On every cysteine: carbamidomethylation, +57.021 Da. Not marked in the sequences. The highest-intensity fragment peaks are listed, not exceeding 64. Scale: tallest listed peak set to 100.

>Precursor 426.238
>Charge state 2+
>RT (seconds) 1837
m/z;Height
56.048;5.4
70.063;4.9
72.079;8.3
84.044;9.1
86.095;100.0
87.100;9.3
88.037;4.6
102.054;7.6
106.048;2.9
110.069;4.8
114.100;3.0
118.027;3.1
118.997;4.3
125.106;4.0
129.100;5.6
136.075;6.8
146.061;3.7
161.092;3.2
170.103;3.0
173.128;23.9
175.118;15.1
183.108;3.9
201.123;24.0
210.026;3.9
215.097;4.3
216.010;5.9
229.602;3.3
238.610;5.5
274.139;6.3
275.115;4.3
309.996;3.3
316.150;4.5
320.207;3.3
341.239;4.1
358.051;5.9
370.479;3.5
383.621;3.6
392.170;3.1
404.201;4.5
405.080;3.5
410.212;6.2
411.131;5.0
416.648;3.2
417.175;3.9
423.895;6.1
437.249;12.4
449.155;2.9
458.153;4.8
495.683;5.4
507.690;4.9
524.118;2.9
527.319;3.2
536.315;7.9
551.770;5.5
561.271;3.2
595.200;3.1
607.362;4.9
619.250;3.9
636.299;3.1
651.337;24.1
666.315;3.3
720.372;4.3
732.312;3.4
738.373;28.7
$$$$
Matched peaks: 175.118 y1 +R; 437.249 y3 +YV; 536.315 y4 +V; 651.337 y5 +D; 738.373 y6 +S; 201.123 b2 +LS; 316.150 b3 +D; 720.372 y6-H2O; 173.128 a2; 72.079 imm. V; 86.095 imm. L/I; 88.037 imm. D; 136.075 imm. Y; 87.100 imm. L/I 13C
Shortlist:
#1 LSDVYVR (confidence 90%)
Modified residues: none; Formula: C38H62N10O12; Calculated monoisotopic mass: 850.4549 Da; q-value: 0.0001; Protein match: Replication factor A (rpaC, I3R4G5); Residues: 232-238; Organism: Haloferax mediterranei; Measured neutral mass: 850.461 Da; Order not shown by the fragments: Y5-V6

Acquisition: Derived from Haloferax mediterranei ATCC 33500. The peptides result from digestion with trypsin. Acquired with CID fragmentation.